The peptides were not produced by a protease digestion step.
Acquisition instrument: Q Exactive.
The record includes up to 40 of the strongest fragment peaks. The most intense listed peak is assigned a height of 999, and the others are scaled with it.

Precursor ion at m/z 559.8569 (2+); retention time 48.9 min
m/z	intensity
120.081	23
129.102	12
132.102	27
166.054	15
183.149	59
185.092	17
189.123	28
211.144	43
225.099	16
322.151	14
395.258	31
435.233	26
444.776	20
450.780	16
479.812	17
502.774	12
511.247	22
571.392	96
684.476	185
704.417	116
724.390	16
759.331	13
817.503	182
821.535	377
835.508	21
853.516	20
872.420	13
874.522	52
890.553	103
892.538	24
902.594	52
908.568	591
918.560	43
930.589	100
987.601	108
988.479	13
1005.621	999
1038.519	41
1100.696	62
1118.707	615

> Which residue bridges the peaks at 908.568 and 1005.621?
Observed 97.053, residue mass 97.053, matched to proline (P).

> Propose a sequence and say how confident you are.
LPSHIRILGL
Est. probability: 99%

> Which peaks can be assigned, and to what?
{"1005.621": "y(9)+", "1118.707": "precursor+", "908.568": "y(8)+", "821.535": "y(7)+", "684.476": "y(6)+", "817.503": "b(7)+", "704.417": "b(6)+", "987.601": "b(9)+", "890.553": "y(8)-H2O+", "930.589": "b(8)+", "571.392": "y(5)+", "183.149": "a(2)+", "902.594": "a(8)+", "211.144": "b(2)+", "189.123": "y(2)+", "132.102": "y(1)+", "435.233": "b(4)+", "185.092": "PS internal", "225.099": "SH internal", "322.151": "PSH internal"}

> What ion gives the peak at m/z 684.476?
m/z 684.476 is y(6)+: the last 6 residues (IRILGL), charge 1+.